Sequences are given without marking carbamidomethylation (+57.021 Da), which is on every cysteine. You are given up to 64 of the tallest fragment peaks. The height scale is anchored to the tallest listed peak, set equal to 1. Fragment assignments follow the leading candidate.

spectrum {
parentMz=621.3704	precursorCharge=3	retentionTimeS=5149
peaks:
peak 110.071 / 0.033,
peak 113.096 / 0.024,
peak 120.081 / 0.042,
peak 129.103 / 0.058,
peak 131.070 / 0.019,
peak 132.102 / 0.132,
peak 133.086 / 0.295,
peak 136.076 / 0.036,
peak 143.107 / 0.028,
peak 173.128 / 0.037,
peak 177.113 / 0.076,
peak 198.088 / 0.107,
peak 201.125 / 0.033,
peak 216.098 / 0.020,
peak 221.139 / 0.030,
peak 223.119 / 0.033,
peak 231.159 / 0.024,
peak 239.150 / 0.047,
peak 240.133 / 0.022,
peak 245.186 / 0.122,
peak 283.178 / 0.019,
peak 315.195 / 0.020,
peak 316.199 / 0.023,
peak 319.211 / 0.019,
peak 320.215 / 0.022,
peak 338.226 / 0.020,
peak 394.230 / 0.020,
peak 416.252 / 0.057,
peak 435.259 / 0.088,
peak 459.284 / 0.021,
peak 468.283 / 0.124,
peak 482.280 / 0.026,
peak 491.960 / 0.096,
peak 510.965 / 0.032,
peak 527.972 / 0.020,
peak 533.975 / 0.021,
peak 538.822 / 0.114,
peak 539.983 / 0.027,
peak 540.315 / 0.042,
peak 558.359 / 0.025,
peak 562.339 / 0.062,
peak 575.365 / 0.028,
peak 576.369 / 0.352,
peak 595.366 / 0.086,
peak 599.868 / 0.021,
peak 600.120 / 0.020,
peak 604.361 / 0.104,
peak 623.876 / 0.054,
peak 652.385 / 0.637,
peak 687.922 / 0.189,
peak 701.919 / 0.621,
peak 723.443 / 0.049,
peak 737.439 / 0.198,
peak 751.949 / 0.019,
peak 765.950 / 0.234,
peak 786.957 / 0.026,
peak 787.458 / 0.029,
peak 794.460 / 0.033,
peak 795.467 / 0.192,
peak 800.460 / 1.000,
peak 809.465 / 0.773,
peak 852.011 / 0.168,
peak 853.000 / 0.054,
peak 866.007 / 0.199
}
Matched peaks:
132.102 → y1
245.186 → y2
221.139 → b4(2+)
482.280 → b10(2+)
538.822 → b11(2+)
595.366 → b12(2+)
623.876 → b13(2+)
652.385 → b14(2+)
701.919 → b15(2+)
737.439 → b16(2+)
765.950 → b17(2+)
809.465 → b18(2+)
866.007 → b19(2+)
800.460 → b18-H2O(2+)
173.128 → SI-CO internal
198.088 → AGS-H2O internal
201.125 → SI internal
216.098 → AGS internal
Leading candidate: GRRAGPVPTAIIGGVAGSIL
Reliability: 0.99
Modified residues: none
Elemental formula: C82H144N26O23
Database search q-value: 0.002
From protein: Nectin-1 (NECTIN1, Q15223)
Protein positions: 346-365

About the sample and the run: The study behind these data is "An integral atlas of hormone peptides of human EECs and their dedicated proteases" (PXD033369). Derived from Homo sapiens. A protease was not used on the sample before the peptides were measured. The experiment used Orbitrap Exploris 480 as its mass spectrometer.